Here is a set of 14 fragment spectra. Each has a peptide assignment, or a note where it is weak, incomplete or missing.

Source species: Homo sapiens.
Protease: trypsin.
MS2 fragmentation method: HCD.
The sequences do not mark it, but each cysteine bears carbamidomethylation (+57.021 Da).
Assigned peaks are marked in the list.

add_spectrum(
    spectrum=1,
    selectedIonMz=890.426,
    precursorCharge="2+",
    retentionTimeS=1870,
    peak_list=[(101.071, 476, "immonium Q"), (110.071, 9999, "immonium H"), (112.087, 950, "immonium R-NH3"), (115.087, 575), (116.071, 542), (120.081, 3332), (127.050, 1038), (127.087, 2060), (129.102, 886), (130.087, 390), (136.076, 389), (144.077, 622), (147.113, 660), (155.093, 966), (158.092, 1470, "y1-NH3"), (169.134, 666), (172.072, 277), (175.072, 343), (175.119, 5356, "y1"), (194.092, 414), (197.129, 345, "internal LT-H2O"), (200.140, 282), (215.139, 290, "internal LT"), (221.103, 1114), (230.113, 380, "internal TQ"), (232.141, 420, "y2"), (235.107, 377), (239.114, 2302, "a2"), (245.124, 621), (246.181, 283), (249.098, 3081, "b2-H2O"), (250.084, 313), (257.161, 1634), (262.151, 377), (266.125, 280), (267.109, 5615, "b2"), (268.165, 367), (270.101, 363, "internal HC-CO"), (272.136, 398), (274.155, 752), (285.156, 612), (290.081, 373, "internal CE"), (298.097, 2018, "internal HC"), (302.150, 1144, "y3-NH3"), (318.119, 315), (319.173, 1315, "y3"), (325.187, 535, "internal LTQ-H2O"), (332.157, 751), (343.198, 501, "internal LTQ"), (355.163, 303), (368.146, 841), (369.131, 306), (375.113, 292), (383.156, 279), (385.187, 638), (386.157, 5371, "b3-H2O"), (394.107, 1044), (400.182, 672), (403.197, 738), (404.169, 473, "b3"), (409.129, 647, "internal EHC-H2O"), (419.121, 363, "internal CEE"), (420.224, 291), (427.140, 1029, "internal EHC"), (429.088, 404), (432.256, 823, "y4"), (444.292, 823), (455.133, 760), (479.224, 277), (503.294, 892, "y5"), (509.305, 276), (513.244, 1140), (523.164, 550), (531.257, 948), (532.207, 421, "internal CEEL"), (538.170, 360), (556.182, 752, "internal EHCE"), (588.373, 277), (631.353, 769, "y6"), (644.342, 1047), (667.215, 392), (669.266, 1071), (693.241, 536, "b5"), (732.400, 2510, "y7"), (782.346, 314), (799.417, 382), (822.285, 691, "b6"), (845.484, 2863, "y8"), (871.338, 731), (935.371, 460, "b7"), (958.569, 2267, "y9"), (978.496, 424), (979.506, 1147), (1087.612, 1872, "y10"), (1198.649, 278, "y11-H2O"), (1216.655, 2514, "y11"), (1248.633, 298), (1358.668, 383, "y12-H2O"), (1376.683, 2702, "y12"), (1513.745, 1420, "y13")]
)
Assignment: HEHCEELLTQALSGR
ID confidence: 99%
Formula: C73H118N24O26S
Calculated monoisotopic mass: 1778.8370 Da
Protein match: Arf-GAP with SH3 domain, ANK repeat and PH domain-containing protein 2 (ASAP2, O43150)
Order not shown by the fragments: H1-E2

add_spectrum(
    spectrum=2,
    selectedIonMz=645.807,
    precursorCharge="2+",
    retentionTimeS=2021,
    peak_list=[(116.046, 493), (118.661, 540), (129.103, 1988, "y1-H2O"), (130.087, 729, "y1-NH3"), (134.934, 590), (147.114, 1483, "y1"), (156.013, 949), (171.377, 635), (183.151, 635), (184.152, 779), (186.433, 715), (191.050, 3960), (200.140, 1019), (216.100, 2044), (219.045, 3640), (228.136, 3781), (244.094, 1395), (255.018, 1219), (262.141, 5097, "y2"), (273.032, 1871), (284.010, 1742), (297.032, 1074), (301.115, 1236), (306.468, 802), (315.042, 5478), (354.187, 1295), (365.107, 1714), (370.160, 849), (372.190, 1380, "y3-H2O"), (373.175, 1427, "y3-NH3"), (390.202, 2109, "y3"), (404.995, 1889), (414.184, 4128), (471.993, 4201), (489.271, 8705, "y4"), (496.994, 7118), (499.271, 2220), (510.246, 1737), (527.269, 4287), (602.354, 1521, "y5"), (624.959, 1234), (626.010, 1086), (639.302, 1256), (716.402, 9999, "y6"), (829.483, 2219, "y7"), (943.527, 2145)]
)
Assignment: GCEN[+0.9840]LNIVQDK
ID confidence: 95%
Formula: C52H87N15O21S
Calculated monoisotopic mass: 1289.5922 Da
Protein match: FMR1-interacting protein NUFIP2 (NUFIP2, Q7Z417)
Order not shown by the fragments: G1-N4

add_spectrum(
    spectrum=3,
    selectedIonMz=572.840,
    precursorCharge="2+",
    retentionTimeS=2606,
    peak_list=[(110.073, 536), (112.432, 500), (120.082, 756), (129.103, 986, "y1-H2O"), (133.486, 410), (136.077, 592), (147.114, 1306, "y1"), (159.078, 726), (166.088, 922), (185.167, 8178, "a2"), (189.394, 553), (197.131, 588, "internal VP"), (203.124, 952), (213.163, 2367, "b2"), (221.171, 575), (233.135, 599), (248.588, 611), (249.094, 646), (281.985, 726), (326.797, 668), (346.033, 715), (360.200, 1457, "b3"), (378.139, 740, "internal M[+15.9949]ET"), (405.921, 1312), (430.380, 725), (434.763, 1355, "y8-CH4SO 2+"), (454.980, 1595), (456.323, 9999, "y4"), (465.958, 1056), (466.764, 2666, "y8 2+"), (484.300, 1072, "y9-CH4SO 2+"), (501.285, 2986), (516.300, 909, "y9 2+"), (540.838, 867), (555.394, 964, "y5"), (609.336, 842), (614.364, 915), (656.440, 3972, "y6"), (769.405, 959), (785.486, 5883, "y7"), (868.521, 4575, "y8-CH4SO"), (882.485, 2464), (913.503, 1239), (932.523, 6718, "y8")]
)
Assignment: IVM[+15.9949]ETVPVLK
ID confidence: 99%
Formula: C52H93N11O15S
Calculated monoisotopic mass: 1143.6573 Da
Protein match: NF-kappa-B essential modulator (IKBKG, Q9Y6K9)
Order not shown by the fragments: P7-L9

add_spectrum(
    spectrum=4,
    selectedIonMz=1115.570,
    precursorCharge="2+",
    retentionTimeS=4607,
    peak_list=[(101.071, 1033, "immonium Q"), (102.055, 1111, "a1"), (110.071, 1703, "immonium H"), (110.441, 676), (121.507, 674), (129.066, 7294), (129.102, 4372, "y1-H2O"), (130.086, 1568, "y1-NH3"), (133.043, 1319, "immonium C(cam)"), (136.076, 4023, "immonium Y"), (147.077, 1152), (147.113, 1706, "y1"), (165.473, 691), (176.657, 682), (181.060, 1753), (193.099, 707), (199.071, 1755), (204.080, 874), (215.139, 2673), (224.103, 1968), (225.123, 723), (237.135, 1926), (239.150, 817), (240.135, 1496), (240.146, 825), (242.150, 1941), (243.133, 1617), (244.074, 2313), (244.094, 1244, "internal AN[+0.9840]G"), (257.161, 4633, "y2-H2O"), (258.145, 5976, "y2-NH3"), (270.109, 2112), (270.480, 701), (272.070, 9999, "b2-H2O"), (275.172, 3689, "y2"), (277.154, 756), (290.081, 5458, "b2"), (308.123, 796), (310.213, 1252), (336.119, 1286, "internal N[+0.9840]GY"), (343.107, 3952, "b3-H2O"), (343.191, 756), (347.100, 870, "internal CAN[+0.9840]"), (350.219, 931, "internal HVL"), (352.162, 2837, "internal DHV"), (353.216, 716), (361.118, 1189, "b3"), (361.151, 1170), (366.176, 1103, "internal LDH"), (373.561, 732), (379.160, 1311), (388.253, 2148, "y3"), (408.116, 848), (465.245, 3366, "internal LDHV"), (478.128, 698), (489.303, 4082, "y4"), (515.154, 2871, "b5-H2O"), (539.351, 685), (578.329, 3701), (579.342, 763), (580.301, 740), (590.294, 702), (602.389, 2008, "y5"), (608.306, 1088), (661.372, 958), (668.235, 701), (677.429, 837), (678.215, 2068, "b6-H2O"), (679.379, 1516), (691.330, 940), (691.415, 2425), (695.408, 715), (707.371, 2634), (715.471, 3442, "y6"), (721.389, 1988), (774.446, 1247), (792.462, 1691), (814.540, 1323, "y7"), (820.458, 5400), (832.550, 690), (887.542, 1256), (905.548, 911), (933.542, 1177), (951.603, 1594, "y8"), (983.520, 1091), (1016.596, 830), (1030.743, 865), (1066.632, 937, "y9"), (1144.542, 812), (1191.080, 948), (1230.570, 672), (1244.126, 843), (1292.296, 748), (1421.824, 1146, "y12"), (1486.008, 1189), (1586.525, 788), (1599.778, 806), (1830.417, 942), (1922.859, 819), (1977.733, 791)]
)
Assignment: ECAN[+0.9840]GYLELLDHVLLTLQK
ID confidence: 90%
Formula: C99H160N24O32S
Calculated monoisotopic mass: 2229.1351 Da
Protein match: Talin-1 (TLN1, Q9Y490)
Order not shown by the fragments: E1-C2, N4-L7, E8-L10

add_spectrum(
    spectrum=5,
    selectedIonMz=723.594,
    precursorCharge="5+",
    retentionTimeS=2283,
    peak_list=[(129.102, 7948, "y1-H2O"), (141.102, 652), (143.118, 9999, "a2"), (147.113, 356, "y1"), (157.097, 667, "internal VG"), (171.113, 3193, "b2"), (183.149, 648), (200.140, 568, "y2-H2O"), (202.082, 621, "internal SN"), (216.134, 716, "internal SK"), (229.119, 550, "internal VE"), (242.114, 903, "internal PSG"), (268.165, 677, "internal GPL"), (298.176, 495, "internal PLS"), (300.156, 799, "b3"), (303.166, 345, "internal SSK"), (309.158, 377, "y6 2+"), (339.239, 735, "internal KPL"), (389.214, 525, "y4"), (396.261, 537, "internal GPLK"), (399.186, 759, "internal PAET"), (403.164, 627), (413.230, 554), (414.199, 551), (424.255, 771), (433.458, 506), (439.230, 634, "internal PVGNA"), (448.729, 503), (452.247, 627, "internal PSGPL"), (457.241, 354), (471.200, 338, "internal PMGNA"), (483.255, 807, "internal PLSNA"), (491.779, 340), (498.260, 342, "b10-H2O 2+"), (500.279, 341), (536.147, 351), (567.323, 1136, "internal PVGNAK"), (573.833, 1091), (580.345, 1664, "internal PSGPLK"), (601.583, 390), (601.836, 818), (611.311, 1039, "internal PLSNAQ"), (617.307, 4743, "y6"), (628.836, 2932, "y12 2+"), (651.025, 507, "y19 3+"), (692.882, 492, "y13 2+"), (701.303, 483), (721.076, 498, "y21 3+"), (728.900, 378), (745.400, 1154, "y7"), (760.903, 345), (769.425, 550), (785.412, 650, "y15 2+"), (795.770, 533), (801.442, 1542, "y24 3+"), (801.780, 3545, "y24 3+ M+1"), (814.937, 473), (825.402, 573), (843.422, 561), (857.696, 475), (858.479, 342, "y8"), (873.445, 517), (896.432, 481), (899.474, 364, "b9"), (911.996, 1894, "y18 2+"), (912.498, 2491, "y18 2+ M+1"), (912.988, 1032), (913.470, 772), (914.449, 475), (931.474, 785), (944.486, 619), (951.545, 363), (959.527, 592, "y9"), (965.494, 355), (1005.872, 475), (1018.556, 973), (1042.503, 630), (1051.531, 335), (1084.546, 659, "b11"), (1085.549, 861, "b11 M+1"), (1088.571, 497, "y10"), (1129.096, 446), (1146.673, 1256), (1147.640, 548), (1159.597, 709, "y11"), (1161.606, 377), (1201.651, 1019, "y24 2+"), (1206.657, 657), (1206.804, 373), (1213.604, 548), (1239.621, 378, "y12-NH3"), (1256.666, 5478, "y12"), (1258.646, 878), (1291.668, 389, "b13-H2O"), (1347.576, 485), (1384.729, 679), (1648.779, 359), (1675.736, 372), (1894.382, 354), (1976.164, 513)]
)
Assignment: AVESSKPLSNAQPSGPLKPVGNAKPAETLKPMGNAK
ID confidence: 99%
Formula: C157H265N45O50S
Calculated monoisotopic mass: 3612.9298 Da
Protein match: Myosin light chain kinase, smooth muscle (MYLK, Q15746)
Order not shown by the fragments: A1-V2, S4-S9, N10-A11, P13-G15, P16-L17, P19-G21, N22-A23, P31-M32, G33-A35

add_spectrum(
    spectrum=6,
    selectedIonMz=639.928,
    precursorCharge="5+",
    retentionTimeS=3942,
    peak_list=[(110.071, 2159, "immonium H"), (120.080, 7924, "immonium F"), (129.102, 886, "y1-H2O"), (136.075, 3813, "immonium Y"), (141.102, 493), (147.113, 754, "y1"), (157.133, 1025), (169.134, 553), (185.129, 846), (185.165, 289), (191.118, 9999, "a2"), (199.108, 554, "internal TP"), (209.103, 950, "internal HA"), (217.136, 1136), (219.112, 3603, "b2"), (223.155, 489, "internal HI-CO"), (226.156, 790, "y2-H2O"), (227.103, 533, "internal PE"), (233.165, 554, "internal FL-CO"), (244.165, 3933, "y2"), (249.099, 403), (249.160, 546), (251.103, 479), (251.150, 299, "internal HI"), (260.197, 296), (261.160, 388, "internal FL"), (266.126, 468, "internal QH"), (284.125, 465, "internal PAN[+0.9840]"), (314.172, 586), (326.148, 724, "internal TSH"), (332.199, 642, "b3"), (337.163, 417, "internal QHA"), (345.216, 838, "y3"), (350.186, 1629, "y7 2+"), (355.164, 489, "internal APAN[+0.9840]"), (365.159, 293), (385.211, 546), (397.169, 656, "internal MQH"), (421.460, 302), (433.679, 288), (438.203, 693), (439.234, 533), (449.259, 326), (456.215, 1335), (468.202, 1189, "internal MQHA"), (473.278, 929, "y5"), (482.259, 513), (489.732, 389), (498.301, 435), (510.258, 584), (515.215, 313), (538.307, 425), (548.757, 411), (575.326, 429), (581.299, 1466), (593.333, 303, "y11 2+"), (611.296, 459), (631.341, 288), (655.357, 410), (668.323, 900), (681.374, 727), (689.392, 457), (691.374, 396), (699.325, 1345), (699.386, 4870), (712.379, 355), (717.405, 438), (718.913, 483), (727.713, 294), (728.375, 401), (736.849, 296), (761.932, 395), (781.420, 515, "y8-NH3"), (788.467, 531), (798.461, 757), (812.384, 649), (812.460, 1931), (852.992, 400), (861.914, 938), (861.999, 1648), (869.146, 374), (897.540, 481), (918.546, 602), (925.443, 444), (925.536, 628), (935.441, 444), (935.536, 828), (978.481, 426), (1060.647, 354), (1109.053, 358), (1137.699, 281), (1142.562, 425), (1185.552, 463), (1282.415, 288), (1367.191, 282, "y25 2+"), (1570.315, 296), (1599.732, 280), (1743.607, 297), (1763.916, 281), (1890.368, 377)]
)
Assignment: AFLMQHAPAN[+0.9840]DYLVTSHIHLHVPEGATPK
ID confidence: 50%
Other possibilities: AFLMQ[+0.9840]HAPANDYLVTSHIHLHVPEGATPK, 25%; AFLMQHAPANDYLVTSHIHLHVPEGATPK picked at isotope +1, 10%
Protein match: Lon protease homolog, mitochondrial (LONP1, P36776)

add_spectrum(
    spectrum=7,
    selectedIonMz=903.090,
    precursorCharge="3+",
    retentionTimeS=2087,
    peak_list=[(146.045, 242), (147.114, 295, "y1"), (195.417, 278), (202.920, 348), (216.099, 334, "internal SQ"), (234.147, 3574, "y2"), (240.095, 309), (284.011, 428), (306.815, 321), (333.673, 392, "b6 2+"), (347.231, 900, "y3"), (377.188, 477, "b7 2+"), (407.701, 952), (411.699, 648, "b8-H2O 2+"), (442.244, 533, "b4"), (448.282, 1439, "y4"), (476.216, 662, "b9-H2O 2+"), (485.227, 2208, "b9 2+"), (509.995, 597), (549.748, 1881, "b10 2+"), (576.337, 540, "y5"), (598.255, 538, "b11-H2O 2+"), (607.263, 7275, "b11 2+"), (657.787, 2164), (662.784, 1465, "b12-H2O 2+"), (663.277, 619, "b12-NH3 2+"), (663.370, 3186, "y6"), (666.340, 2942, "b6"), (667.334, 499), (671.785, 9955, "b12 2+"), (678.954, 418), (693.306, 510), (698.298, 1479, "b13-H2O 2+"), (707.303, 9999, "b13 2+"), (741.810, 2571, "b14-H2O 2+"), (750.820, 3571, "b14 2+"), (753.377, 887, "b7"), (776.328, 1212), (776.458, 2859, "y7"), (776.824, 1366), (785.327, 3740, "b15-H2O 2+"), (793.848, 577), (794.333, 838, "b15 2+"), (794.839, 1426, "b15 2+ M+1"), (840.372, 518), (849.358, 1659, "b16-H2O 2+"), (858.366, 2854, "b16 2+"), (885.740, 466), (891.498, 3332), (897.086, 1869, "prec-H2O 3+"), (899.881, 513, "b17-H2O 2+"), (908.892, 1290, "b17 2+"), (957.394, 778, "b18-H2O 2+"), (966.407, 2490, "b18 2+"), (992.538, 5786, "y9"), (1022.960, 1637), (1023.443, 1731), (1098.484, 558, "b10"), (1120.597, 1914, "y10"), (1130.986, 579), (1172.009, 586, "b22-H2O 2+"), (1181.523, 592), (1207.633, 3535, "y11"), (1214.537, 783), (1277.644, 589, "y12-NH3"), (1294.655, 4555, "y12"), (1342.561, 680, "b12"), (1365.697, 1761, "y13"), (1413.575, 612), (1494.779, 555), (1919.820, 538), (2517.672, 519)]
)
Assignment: GLRDSHSSEEDEASSQTDLSQTISK
ID confidence: 99%
Formula: C107H175N33O49
Calculated monoisotopic mass: 2706.2216 Da
Protein match: Torsin-1A-interacting protein 1 (TOR1AIP1, Q5JTV8)
Order not shown by the fragments: G1-D4, S5-H6, S8-E9

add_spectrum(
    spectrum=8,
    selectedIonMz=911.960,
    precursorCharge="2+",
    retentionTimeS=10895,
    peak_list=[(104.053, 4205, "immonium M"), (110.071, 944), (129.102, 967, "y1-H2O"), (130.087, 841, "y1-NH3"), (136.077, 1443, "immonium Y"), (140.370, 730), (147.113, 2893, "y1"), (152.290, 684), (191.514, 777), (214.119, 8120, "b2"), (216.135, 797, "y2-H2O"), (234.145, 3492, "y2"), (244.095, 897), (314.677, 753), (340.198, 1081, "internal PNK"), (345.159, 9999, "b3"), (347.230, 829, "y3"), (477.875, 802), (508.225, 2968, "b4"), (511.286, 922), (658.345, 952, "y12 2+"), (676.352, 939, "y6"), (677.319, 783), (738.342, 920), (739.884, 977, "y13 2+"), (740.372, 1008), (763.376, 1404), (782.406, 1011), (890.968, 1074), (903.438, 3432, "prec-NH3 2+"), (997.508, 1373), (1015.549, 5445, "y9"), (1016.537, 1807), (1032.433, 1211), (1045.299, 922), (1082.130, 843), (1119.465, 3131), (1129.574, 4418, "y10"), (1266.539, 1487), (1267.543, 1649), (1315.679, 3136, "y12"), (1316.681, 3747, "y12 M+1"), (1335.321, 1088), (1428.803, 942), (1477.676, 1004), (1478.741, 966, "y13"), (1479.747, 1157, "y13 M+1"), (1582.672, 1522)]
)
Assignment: [+43.0058]-GLMYSVNPNKVDDLSK
ID confidence: 99%
Formula: C78H127N21O27S
Calculated monoisotopic mass: 1821.8931 Da
Protein match: Gastrokine-1 (GKN1, Q9NS71)
Order not shown by the fragments: G1-L2, S5-V6, P8-K10, V11-D13

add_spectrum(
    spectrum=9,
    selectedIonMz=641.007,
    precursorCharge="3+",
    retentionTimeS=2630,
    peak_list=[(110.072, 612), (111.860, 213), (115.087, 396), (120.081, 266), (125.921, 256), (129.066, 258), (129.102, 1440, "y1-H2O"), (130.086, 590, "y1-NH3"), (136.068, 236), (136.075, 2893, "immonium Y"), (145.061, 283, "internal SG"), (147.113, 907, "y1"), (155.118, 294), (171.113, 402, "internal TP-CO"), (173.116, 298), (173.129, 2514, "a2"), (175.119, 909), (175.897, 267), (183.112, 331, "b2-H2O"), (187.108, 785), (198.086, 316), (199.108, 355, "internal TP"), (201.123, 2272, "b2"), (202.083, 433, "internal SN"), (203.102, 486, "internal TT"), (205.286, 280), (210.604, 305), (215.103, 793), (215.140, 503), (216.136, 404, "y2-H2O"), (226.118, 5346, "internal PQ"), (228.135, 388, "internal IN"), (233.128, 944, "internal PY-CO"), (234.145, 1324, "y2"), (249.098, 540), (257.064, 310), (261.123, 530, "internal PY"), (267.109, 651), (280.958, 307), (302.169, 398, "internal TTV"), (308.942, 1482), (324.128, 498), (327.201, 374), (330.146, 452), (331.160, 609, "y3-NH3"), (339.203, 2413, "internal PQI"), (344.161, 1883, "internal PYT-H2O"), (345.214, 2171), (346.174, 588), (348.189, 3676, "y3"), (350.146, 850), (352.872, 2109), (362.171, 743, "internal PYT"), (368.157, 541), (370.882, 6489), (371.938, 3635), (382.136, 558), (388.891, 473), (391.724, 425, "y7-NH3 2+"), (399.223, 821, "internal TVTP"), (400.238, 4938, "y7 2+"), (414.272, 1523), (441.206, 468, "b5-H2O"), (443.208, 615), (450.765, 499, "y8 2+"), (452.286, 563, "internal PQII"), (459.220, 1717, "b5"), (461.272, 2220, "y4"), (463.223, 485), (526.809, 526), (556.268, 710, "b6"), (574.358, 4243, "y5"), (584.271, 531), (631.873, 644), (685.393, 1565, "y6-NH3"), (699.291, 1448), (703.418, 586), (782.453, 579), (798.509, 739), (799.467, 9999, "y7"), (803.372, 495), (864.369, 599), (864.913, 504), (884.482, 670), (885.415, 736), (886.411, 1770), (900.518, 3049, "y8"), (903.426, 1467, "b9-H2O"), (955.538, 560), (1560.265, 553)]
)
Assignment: LSGSNPYTTVTPQIINSK picked at isotope +1
ID confidence: 90%
Formula: C84H138N22O29
Calculated monoisotopic mass: 1919.0000 Da
Protein match: Alpha-actinin-4 (ACTN4, O43707)
Order not shown by the fragments: L1-S2, G3-N5, Y7-V10, P12-Q13

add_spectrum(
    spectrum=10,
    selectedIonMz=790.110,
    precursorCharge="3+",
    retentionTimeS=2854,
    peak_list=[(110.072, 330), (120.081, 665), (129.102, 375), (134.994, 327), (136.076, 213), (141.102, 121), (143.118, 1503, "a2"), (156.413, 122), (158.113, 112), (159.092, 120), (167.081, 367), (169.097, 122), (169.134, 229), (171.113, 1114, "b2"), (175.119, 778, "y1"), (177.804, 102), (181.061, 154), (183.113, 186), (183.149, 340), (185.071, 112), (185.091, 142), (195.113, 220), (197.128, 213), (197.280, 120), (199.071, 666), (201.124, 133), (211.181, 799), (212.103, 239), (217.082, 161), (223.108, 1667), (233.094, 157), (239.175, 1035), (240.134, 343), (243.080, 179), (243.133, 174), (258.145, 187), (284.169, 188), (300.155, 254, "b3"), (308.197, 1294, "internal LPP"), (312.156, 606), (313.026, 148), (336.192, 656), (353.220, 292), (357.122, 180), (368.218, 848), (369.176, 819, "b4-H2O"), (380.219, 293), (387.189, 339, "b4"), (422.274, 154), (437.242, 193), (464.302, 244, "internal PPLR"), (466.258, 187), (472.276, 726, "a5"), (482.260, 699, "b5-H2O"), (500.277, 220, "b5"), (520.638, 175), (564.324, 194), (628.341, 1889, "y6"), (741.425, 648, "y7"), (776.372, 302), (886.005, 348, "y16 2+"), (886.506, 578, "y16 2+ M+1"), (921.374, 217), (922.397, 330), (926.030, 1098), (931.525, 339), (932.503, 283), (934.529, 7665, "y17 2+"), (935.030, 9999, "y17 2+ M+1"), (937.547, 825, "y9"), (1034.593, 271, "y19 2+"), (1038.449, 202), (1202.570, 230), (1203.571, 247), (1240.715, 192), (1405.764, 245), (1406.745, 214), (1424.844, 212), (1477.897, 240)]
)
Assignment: GLESLPPLRPQQNPVLPVAGER picked at isotope +1
ID confidence: 90%
Formula: C105H175N31O31
Calculated monoisotopic mass: 2366.3070 Da
Protein match: Methionine--tRNA ligase, cytoplasmic (MARS1, P56192)
Order not shown by the fragments: G1-L2, P7-N13, P14-V15, P17-E21

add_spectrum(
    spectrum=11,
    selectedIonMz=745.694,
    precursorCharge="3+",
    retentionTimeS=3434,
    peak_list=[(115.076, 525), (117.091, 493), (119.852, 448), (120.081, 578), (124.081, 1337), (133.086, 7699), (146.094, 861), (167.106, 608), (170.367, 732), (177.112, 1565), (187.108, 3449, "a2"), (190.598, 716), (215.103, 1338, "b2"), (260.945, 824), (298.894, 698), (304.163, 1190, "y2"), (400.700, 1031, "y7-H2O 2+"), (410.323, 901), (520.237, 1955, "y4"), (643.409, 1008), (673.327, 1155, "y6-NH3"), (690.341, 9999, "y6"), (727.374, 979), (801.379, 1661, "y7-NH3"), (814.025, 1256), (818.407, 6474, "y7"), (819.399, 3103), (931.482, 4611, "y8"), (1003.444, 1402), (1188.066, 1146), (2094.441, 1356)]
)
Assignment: DVETNIDSESTLIQGISEER
ID confidence: 90%
Formula: C91H151N25O40
Calculated monoisotopic mass: 2234.0550 Da
Protein match: Zinc finger protein 19 (ZNF19, P17023)
Order not shown by the fragments: D1-V2, E3-L12, G15-I16, S17-E18, E19-R20

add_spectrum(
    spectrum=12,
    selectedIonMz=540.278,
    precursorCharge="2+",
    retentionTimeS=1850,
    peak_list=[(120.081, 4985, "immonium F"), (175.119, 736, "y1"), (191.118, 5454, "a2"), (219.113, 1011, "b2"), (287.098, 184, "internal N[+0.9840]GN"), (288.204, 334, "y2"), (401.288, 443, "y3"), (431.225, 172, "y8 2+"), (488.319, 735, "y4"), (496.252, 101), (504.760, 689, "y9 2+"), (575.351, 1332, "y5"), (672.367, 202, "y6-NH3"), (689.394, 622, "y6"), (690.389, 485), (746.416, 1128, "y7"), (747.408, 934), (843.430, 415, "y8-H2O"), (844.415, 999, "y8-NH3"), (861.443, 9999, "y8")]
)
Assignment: AFN[+0.9840]GNSSLIR
ID confidence: 98%
Formula: C46H74N14O16
Calculated monoisotopic mass: 1078.5407 Da
Protein match: Zinc finger protein 19 (ZNF19, P17023)
Order not shown by the fragments: none

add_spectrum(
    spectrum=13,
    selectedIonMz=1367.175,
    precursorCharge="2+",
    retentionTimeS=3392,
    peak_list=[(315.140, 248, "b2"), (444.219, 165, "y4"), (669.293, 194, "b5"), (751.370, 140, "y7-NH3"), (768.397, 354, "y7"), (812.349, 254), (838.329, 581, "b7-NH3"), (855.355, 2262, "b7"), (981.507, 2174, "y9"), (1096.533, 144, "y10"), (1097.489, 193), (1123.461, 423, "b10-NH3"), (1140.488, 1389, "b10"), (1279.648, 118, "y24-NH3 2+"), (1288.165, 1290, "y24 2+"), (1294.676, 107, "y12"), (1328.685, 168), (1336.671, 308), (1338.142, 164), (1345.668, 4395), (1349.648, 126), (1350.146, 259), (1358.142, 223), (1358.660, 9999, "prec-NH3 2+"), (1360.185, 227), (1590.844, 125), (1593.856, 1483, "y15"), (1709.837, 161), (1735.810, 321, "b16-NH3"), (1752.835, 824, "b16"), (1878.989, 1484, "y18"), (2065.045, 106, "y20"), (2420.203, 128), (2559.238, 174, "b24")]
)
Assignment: [+43.0058]-DRPQEADGIDSVIVVDNVPQVGPDR
ID confidence: 90%
Formula: C114H185N35O43
Calculated monoisotopic mass: 2732.3366 Da
Protein match: Eukaryotic translation initiation factor 3 subunit B (EIF3B, P55884)
Order not shown by the fragments: P3-E5, A6-D7, G8-D10, S11-I13, N17-V18, P19-V21, G22-D24

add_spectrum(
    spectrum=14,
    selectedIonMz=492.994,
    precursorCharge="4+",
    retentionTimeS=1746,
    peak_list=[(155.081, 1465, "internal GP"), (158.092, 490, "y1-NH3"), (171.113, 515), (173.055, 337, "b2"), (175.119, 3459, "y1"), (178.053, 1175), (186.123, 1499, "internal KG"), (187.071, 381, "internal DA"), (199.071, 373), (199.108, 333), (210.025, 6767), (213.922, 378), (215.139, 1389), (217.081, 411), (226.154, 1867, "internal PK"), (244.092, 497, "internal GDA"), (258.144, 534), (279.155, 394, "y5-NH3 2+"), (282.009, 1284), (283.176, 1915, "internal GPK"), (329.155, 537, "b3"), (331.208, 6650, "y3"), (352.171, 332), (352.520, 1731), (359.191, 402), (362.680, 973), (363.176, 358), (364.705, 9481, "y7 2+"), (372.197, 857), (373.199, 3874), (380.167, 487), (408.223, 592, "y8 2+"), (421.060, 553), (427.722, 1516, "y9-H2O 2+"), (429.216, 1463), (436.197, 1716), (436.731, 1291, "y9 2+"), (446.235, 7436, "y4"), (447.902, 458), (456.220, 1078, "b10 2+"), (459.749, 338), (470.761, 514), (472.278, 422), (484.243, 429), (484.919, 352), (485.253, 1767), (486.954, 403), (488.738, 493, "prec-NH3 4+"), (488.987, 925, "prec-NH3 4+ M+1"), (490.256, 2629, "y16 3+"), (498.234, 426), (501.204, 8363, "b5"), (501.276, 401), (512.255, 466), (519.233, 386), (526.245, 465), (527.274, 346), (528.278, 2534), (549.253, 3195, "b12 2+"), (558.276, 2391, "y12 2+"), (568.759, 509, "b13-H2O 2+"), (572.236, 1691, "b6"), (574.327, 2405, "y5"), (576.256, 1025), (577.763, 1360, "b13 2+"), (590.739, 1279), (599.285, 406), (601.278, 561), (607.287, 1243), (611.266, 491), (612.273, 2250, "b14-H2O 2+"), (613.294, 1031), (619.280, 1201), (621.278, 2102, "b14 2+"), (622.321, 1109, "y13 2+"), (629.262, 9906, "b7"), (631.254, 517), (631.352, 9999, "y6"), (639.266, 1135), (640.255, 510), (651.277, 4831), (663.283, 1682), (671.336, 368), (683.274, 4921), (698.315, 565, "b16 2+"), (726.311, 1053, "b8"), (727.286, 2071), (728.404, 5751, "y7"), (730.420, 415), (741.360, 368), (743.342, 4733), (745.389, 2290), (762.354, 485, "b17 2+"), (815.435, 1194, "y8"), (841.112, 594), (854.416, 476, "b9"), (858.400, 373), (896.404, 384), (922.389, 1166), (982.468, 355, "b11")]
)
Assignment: GDRGDAGPKGADGSPGKDGVR
ID confidence: 99%
Formula: C78H129N29O31
Calculated monoisotopic mass: 1967.9409 Da
Protein match: Collagen alpha-1(I) chain (COL1A1, P02452)
Order not shown by the fragments: G1-D2, G4-D5, G19-V20